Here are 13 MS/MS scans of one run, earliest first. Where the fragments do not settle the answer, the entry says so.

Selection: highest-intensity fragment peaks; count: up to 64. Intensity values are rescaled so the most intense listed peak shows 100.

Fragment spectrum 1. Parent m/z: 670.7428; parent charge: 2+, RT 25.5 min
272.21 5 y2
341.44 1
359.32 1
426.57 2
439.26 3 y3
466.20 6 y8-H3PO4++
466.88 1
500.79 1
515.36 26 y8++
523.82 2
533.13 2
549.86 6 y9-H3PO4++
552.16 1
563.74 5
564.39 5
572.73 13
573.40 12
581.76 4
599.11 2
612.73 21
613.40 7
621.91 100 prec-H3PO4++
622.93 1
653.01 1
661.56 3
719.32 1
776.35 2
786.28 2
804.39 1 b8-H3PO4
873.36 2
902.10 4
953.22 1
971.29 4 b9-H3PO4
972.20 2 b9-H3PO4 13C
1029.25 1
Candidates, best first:
1. GSS(ph)PRGS(ph)LS(ph)PR (98%)
Matched intensity: 60%; Cleavages seen: 3 of 10; Residues the ladder does not order: G1-S3, P4-L8, P10-R11

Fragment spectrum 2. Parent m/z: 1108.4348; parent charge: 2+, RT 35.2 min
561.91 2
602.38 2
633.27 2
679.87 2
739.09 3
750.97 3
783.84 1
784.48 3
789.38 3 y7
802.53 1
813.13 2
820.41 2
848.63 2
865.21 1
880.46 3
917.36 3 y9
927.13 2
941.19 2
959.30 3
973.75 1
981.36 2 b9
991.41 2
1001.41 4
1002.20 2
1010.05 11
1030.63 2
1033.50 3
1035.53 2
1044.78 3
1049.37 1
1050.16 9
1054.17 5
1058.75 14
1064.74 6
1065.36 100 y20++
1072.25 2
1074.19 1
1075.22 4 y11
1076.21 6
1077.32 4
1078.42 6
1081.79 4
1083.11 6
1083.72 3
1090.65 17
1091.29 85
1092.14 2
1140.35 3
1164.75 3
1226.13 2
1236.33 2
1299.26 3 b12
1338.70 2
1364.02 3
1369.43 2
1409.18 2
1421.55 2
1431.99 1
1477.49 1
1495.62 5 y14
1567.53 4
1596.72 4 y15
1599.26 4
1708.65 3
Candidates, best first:
1. SC(cam)SGEVTM(ox)LC(cam)SAGAGDKPEED (75%)

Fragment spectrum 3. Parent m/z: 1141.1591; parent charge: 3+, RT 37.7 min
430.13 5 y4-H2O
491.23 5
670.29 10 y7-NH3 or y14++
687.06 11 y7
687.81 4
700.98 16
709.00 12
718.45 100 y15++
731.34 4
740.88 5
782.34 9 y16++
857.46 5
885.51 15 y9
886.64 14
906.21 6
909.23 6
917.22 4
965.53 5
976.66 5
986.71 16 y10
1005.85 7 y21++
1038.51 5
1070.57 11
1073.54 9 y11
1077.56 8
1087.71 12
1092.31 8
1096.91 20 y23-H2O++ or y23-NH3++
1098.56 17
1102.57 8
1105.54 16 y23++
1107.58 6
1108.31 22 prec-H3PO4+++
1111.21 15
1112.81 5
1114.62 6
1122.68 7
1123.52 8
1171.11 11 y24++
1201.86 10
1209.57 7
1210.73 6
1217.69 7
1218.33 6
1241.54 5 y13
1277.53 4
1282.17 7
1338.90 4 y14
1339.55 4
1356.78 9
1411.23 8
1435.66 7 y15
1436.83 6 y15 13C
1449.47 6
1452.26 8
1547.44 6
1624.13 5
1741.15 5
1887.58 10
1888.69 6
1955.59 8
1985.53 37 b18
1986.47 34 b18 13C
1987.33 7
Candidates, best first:
1. ENNAS(ph)NPC(cam)LMAENSSSAQPPPASTPTPAASEGR via the M+1 peak (35%)
2. ENNAS(ph)NPC(cam)LMAEN(deam)SSSAQPPPASTPTPAASEGR (15%)
3. ENN(deam)AS(ph)NPC(cam)LMAENSSSAQPPPASTPTPAASEGR (15%)
4. EN(deam)NAS(ph)NPC(cam)LMAENSSSAQPPPASTPTPAASEGR (15%)
A deamidated peptide is hard to tell from a heavier isotope of the unmodified one.

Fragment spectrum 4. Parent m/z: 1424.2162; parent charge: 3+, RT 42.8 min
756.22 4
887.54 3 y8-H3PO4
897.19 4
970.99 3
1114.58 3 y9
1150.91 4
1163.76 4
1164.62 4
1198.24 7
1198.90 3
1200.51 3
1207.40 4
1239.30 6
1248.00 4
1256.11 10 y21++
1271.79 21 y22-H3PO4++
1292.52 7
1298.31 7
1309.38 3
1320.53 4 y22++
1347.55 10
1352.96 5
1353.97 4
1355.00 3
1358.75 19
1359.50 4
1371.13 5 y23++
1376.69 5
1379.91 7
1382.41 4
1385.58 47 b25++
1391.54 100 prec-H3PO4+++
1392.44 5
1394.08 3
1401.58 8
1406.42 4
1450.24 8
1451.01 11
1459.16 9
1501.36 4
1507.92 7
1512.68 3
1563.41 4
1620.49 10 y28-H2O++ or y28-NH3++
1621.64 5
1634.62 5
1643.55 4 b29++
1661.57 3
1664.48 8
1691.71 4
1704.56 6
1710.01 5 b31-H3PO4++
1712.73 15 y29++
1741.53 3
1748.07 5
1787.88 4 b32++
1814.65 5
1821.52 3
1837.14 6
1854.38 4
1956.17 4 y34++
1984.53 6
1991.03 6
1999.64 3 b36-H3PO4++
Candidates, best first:
1. MLDGEN(deam)SVS(ph)QDDGTTEIAHQGLDC(cam)DEEEEAC(cam)GS(ph)QVQR (45%)
2. MLDGENSVS(ph)QDDGTTEIAHQ(deam)GLDC(cam)DEEEEAC(cam)GS(ph)QVQR (25%)
3. MLDGENSVS(ph)Q(deam)DDGTTEIAHQGLDC(cam)DEEEEAC(cam)GS(ph)QVQR (5%)
4. MLDGENSVS(ph)QDDGTTEIAHQGLDC(cam)DEEEEAC(cam)GS(ph)QVQR via the M+1 peak (5%)
A deamidated peptide is hard to tell from a heavier isotope of the unmodified one.

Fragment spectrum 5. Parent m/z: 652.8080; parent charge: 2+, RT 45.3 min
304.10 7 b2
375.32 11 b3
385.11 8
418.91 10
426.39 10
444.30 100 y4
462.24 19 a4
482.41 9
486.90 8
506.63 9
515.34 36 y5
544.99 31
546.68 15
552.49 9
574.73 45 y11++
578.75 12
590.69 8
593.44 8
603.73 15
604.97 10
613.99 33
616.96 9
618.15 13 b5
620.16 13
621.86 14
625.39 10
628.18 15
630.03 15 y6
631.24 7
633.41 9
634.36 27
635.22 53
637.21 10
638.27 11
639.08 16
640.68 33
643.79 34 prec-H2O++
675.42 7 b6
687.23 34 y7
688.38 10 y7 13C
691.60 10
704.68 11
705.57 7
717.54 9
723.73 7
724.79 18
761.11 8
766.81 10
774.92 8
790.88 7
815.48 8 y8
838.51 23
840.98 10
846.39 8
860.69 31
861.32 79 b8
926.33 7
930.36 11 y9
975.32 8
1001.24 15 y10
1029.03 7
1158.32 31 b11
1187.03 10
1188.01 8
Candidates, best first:
1. (carb)-LFADQGDAPAEK (90%)
Matched intensity: 43%; Cleavages seen: 9 of 11; Residues the ladder does not order: P9-E11

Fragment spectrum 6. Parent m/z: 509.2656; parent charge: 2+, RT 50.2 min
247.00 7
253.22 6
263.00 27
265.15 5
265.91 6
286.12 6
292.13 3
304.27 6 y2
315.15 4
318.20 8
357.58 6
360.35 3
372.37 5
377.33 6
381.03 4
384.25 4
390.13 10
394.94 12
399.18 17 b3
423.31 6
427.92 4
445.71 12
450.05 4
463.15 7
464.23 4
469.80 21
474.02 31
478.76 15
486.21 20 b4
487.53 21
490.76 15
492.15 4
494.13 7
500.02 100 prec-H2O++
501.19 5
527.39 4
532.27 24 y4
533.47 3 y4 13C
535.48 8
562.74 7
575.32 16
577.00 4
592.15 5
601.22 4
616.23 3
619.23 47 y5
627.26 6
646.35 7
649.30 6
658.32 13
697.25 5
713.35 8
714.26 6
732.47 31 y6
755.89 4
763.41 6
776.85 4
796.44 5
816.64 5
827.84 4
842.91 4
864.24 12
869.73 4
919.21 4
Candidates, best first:
1. (carb)-ELLSDLER (85%)
Matched intensity: 37%; Cleavages seen: 4 of 7; Residues the ladder does not order: E1-L2, D5-L6, E7-R8

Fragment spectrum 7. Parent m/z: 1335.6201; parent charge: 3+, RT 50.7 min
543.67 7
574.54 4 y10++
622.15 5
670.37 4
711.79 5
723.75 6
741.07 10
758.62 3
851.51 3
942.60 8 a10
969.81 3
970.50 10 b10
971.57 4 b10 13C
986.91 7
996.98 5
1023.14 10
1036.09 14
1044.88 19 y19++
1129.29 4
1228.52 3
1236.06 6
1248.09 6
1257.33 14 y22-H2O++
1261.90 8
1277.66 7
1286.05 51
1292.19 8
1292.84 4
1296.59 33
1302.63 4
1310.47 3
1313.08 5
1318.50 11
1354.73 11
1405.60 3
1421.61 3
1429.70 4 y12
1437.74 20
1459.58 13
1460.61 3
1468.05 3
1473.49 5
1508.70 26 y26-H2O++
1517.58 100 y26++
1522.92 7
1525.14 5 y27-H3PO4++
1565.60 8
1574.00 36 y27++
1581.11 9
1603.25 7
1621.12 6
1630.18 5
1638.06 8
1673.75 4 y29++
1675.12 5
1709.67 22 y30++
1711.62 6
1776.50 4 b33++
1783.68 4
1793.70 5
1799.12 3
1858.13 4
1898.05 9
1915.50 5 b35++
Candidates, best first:
1. TVAISDAAQLPQDYC(cam)TT(ph)PGGTLFSTT(ph)PGGTRIIYDR via the M+1 peak (30%)
2. TVAISDAAQLPQDYC(cam)TT(ph)PGGTLFS(ph)TTPGGTRIIYDR via the M+1 peak (10%)
3. TVAISDAAQLPQDYC(cam)T(ph)TPGGTLFSTT(ph)PGGTRIIYDR via the M+1 peak (10%)
4. TVAISDAAQLPQDYC(cam)TT(ph)PGGTLFST(ph)TPGGTRIIYDR via the M+1 peak (5%)
Same sequence; the site is what is uncertain.

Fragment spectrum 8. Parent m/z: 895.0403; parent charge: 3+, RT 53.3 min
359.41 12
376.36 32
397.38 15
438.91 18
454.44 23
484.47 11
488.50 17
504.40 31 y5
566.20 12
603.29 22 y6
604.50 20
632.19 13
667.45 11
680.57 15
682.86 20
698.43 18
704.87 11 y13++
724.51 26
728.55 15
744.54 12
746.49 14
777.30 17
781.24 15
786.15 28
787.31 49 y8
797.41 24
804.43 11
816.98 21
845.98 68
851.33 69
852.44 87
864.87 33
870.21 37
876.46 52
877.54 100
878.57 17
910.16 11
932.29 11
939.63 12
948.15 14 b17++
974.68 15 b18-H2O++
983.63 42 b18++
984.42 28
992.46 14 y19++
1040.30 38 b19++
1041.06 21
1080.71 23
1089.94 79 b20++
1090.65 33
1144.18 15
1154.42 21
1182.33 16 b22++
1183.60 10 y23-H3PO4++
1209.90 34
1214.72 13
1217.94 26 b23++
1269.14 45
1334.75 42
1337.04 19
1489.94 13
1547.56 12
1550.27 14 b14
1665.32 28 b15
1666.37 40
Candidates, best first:
1. MSDS(ph)PTPC(cam)SGSSFEDTEALVNAATK via the M+1 peak (60%)
2. MSDSPT(ph)PC(cam)SGSSFEDTEALVNAATK via the M+1 peak (20%)
3. MS(ph)DSPTPC(cam)SGSSFEDTEALVNAATK via the M+1 peak (10%)
Same sequence; the site is what is uncertain.

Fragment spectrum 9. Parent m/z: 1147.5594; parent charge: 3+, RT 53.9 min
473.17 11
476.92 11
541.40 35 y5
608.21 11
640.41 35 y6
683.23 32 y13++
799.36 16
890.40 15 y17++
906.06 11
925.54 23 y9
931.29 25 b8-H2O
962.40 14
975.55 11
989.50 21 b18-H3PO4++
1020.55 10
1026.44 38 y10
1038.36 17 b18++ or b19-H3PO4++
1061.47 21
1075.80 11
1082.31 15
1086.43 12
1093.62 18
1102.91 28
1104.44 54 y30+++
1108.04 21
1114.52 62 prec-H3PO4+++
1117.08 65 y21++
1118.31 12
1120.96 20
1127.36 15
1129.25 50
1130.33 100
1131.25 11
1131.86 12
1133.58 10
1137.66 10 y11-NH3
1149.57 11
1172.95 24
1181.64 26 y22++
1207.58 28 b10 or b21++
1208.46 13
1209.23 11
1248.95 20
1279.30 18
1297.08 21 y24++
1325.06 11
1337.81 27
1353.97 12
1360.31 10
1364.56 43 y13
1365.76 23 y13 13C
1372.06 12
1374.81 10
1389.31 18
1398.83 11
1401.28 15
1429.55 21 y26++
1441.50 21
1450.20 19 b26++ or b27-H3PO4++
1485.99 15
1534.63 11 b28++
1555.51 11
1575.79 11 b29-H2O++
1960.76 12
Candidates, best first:
1. EVS(ph)VSS(ph)VTEEPKLDSSQLPLQTGLDVPATPR via the M+1 peak (30%)
2. EVS(ph)VS(ph)SVTEEPKLDSSQLPLQTGLDVPATPR via the M+1 peak (25%)
3. EVSVS(ph)S(ph)VTEEPKLDSSQLPLQTGLDVPATPR via the M+1 peak (20%)
4. EVS(ph)VSSVT(ph)EEPKLDSSQLPLQTGLDVPATPR via the M+1 peak (5%)
Same sequence; the site is what is uncertain.

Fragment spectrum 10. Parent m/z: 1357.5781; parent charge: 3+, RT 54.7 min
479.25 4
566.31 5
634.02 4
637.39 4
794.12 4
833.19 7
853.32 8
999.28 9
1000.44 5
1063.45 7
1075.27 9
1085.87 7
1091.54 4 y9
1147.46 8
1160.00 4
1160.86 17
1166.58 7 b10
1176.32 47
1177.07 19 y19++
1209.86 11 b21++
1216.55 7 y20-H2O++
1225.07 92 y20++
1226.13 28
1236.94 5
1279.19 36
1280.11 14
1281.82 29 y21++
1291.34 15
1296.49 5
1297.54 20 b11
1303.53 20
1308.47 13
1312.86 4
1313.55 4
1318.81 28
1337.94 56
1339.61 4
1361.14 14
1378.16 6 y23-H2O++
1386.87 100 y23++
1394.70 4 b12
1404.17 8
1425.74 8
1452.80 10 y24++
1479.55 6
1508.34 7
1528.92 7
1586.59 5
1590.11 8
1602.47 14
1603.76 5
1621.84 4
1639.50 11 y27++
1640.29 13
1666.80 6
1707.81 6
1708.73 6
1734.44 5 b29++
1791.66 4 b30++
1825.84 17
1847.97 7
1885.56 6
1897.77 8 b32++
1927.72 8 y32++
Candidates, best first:
1. SETTEEDTC(cam)IMPILPTTEVRDS(ph)PQ(deam)S(ph)DEEDDIVEK via the M+1 peak (85%)
Matched intensity: 39%; Cleavages seen: 13 of 33; Residues the ladder does not order: S1-E2, T3-D7, T8-I10, T16-D21, S22-S25, D26-D29, I31-V32, E33-K34

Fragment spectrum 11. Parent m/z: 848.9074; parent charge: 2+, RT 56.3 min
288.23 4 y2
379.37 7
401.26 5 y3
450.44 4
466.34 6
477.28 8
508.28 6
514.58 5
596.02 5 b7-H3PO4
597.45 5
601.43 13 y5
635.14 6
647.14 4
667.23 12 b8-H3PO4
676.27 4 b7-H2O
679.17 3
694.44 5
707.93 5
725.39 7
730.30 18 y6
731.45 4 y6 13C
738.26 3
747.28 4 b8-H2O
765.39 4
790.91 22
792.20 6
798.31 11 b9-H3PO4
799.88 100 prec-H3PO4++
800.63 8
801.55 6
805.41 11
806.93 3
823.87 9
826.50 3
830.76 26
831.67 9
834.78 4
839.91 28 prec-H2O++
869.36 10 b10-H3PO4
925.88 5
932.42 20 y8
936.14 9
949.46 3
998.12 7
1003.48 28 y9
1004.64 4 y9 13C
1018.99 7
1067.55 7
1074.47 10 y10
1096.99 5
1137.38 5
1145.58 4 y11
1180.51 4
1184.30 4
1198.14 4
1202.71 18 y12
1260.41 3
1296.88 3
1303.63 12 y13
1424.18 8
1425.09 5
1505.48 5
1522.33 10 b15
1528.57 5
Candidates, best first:
1. S(ph)PETGAAAMAESIIIR (75%)
2. SPET(ph)GAAAMAESIIIR (20%)
Same sequence; the site is what is uncertain.

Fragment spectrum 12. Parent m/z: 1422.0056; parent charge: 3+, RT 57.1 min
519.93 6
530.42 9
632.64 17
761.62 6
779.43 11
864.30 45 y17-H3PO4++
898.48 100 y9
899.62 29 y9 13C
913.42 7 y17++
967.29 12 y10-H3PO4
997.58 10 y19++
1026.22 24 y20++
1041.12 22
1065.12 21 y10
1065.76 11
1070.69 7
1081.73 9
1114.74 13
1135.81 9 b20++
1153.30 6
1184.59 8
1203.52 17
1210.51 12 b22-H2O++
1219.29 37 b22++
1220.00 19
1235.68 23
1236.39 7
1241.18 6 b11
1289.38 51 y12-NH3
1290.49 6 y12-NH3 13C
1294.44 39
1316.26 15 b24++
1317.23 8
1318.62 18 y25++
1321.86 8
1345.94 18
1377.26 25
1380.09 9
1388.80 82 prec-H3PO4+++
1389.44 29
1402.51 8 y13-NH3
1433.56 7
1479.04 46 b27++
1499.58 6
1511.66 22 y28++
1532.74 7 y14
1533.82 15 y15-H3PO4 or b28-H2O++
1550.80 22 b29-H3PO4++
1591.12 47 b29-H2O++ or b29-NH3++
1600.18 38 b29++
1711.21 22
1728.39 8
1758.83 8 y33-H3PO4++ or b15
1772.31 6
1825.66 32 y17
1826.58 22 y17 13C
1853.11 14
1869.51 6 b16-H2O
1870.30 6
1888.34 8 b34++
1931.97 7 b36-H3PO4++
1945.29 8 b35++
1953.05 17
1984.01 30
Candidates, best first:
1. EASS(ph)PPTHIQLQEEMEPVEGPAPPVLIQLS(ph)PPNTDAGAR via the M+1 peak (70%)
2. EAS(ph)SPPTHIQLQEEMEPVEGPAPPVLIQLS(ph)PPNTDAGAR via the M+1 peak (15%)
Same sequence; the site is what is uncertain.

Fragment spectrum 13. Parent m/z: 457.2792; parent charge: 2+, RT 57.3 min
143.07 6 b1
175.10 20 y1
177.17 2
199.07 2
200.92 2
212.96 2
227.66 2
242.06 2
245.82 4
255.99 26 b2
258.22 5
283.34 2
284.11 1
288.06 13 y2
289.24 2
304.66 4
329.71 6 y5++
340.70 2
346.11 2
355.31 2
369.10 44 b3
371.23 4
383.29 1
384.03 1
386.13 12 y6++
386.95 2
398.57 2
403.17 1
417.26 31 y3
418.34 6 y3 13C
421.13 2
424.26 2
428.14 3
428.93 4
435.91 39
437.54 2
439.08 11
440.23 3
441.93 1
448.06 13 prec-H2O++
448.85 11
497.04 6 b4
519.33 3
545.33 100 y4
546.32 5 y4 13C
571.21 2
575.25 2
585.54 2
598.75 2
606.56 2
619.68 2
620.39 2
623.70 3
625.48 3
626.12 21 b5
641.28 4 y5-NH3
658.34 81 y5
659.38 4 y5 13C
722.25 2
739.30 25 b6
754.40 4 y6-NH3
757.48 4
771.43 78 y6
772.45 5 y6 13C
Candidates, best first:
1. (carb)-VILQELR (90%)
Matched intensity: 77%; Cleavages seen: 6 of 6; Residues the ladder does not order: none

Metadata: The specimen is from Mus musculus. Sample conditions: run type: fraction series; material: testis; extract: phosphopeptides, SCX-IMAC enrichment; fraction: 3. Digestion protease: trypsin. How were the spectra acquired? On LTQ Orbitrap, using CID. MS2 resolution: low (0.5 m/z tolerance).